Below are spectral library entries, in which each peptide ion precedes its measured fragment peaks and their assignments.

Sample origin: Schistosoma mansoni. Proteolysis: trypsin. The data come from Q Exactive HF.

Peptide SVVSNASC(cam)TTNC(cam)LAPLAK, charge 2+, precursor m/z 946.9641
1. 159.112 / 3187 <a(2)+>
2. 176.176 / 472
3. 183.149 / 864
4. 187.107 / 3675 <b(2)+>
5. 187.471 / 460
6. 191.438 / 502
7. 202.081 / 905 <int. SN>
8. 218.150 / 1458 <y(2)+>
9. 238.226 / 580
10. 248.639 / 568
11. 273.119 / 646 <int. SNA>
12. 282.181 / 661 <int. LAP>
13. 286.177 / 1134 <b(3)+>
14. 343.124 / 630
15. 372.186 / 787 <int. VSNA>
16. 391.234 / 3090
17. 400.197 / 1048
18. 400.224 / 2012
19. 400.258 / 2163
20. 424.181 / 697
21. 428.285 / 10000 <y(4)+>
22. 437.137 / 646
23. 437.750 / 695
24. 441.210 / 750
25. 441.966 / 679
26. 478.266 / 1598
27. 499.324 / 2190 <y(5)+>
28. 535.413 / 701
29. 616.222 / 1017
30. 639.224 / 788
31. 657.004 / 778
32. 673.440 / 798
33. 705.390 / 856
34. 987.526 / 1304 <y(9)+>
35. 1088.574 / 3763 <y(10)+>
36. 1248.607 / 3265 <y(11)+>
37. 1335.642 / 2384 <y(12)+>
38. 1406.663 / 1052 <y(13)+>
39. 1505.913 / 940
40. 1600.775 / 3060
41. 1601.013 / 4457
42. 1601.369 / 2118
43. 1714.226 / 1024
P(correct): 99%